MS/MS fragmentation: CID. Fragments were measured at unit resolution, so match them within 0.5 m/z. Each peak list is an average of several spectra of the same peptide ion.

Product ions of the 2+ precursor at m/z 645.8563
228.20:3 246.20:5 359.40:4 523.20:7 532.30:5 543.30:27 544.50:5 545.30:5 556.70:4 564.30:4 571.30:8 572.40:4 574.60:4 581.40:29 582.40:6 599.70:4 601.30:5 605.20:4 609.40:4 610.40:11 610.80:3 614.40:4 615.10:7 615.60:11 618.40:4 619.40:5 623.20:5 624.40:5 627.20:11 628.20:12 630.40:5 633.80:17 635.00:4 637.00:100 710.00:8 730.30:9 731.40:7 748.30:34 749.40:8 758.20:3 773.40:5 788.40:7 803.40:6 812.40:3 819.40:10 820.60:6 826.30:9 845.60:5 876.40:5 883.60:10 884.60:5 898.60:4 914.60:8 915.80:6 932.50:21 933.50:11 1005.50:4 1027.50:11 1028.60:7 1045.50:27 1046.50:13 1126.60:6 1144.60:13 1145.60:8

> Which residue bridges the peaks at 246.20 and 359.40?
A difference of 113.20 is observed; it matches leucine or isoleucine (L/I), residue mass 113.08.

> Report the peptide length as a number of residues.
11 residues.

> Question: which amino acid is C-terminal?
The residue is lysine (K).

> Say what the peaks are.
637.00,p-18^2
748.30,b_6
581.40,y_10^2
1045.50,b_9
543.30,y_5
932.50,b_8
1144.60,b_10
1046.50,b_9 M+1
933.50,b_8 M+1
1027.50,b_9-18
819.40,b_7
730.30,b_6-18
749.40,b_6 M+1
1145.60,b_10 M+1
788.40,y_7-17
820.60,b_7 M+1
1126.60,b_10-18
246.20,y_2
1005.50,y_9
359.40,y_3
228.20,y_2-18

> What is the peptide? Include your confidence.
EREAFDALIVK
Estimated probability: 0.99

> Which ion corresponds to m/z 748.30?
Ion b_6 is the peak at m/z 748.30: the first 6 residues (EREAFD), charge 1+.

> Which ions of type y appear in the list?
y2, y3, y5, y9 and y10.

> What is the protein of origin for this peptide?
Cytochrome b-c1 complex subunit 7 (qcr7, O74533), residues 111 to 121.